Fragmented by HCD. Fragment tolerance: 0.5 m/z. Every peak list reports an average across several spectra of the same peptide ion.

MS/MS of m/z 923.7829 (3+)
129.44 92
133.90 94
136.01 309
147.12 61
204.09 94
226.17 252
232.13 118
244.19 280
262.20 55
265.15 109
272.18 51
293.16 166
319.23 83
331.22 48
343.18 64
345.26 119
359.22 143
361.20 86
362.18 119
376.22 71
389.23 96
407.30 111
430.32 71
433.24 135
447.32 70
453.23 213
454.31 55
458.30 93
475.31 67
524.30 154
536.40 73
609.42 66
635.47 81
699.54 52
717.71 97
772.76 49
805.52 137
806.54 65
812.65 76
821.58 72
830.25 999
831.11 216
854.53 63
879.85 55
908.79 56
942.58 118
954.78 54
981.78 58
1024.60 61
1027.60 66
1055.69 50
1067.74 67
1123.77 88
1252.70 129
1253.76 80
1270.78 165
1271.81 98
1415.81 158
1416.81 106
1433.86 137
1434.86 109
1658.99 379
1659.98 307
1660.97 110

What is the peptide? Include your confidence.
YEC[+57.0215]AIGNFGVPQYGGTLHGLVEYPK
Reliability: high

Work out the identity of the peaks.
136.01 = immonium Y | 147.12 = y1 | 226.17 = y2-H2O | 244.19 = y2 | 265.15 = a2 | 293.16 = b2 | 319.23 = b5++ | 389.23 = y3-H2O | 407.30 = y3 | 453.23 = b3 | 454.31 = b3 isotope | 524.30 = b4 | 536.40 = y4 | 609.42 = a5 | 635.47 = y5 | 717.71 = y13++ | 805.52 = y7 | 806.54 = y7 isotope | 830.25 = y15++ | 879.85 = y16++ | 942.58 = y8 | 981.78 = y18++ | 1055.69 = y9 | 1123.77 = y21++ | 1252.70 = y12-H2O | 1270.78 = y12 | 1271.81 = y12 isotope | 1415.81 = y13-H2O | 1416.81 = y13-H2O isotope | 1433.86 = y13 | 1434.86 = y13 isotope | 1658.99 = y15 | 1659.98 = y15 isotope